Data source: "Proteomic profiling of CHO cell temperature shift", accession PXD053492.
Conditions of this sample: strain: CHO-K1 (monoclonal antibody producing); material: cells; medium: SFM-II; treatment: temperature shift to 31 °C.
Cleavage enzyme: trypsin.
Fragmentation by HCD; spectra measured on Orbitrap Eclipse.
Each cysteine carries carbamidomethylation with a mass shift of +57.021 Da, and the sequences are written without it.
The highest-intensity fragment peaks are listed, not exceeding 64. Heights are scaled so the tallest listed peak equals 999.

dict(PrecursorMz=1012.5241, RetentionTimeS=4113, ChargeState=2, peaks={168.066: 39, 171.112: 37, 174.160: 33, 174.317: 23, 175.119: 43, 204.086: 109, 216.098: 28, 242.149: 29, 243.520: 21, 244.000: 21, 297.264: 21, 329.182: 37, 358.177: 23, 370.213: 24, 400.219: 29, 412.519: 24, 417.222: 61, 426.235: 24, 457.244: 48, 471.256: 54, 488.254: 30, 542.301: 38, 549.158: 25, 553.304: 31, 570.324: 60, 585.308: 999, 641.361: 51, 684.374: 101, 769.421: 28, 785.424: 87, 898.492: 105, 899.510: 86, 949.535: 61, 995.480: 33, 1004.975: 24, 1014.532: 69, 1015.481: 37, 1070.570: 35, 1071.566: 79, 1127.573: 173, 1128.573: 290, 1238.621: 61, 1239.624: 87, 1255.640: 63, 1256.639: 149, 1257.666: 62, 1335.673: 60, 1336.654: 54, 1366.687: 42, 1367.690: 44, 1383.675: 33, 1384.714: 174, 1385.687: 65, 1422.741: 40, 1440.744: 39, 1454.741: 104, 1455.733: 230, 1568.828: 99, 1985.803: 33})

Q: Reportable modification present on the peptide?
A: The answer is no.

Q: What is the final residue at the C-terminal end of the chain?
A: R, that is, arginine.

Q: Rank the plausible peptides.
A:
  VAASQLAQQGGDLTVPAGGQR | 99%

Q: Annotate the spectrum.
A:
ion	m/z
b2	171.112
y1	175.119
SQ internal	216.098
b3	242.149
b4	329.182
ASQL internal	400.219
y4	417.222
b5	457.244
y5	488.254
b6-NH3	553.304
b6	570.324
y6	585.308
b7	641.361
y7	684.374
b8	769.421
y8	785.424
y11	1070.570
y12	1127.573
y13-NH3	1238.621
b13	1239.624
y13	1255.640
y14-NH3	1366.687
y14-NH3+i	1367.690
y14	1383.675
b15-NH3	1422.741
y15	1454.741

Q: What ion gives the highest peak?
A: m/z 585.308 is labelled y6, which refers to the last 6 residues (PAGGQR), charge 1+.

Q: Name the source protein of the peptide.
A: Arfaptin-1 isoform X1 (Arfip1, A0A9J7F6V8), residues 83 to 103.

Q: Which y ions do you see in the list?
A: y1, y4, y5, y6, y7, y8, y11, y12, y13, y14 and y15.

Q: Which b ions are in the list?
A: b2, b3, b4, b5, b6, b7, b8 and b13.